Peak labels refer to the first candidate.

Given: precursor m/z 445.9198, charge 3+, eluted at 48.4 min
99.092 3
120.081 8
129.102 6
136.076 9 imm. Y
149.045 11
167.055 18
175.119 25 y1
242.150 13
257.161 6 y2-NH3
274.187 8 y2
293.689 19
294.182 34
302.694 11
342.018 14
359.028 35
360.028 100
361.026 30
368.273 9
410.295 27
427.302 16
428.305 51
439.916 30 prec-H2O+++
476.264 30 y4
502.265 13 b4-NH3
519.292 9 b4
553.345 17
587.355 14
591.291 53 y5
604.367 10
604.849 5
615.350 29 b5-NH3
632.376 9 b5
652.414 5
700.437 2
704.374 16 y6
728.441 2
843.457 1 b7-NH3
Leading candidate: QYK(me3)GIIDCVVR
Probability: 85%
Next best: something unlisted 15%
PTMs: trimethylation on K3
Molecular formula: C60H102N16O16S
Calculated monoisotopic mass: 1334.7380 Da
Intensity explained: 34%
Backbone bonds with an ion: 6 of 10
Order not fixed by the main ion series: Q1-G4, C8-V9

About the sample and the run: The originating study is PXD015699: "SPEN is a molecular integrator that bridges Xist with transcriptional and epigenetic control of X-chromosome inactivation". Organism of origin: Mus musculus. The protease used was trypsin. Instrument: Q Exactive HF-X; fragmentation: HCD.